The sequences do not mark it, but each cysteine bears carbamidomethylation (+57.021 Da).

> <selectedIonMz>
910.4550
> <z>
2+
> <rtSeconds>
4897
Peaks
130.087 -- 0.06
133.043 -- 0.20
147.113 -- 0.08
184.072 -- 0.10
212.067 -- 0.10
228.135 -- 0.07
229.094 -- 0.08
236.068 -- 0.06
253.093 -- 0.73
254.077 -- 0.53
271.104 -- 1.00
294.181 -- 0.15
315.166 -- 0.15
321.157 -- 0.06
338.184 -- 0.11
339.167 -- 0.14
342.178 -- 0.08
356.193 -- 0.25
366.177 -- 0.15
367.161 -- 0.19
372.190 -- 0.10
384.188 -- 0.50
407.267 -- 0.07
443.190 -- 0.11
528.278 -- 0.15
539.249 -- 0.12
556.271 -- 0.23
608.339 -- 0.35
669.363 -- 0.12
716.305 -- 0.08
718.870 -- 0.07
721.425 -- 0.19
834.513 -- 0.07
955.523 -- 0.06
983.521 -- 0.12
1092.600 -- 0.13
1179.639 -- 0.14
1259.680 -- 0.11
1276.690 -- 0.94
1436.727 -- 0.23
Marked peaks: y1 +K at 147.113 | y2 +F at 294.181 | y3 +L at 407.267 | y5 +SN at 608.339 | y6 +I at 721.425 | y7 +I at 834.513 | y10 +GSN at 1092.600 | y11 +S at 1179.639 | y12 +P at 1276.690 | y13 +C at 1436.727 | y13++ at 718.870 | b2 +(+42.01)-NN at 271.104 | b3 +L at 384.188 | y1-NH3 at 130.087 | b2-H2O at 253.093 | b2-NH3 at 254.077 | b3-H2O at 366.177 | b3-NH3 at 367.161 | a3 at 356.193 | NL internal at 228.135 | SNI internal at 315.166 | GSNI internal at 372.190 | PSGSN internal at 443.190 | PSGSNI internal at 556.271 | immonium C(cam) at 133.043
Ranking:
  (+42.01)-NNLCPSGSNIISNLFK - 99%
PTMs: acetylation on the N-terminus
Formula: C78H126N22O26S
Calculated mass: 1818.8934 Da
Protein: CD81 antigen (CD81, P60033)
Residues: 172-187
Protein's organism: Homo sapiens
Precursor neutral mass: 1818.895 Da
Residues the ladder does not order: N1-N2, G7-N9, S12-N13

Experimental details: Organism: Homo sapiens. Proteins were proteolysed with trypsin. Frag. method: HCD.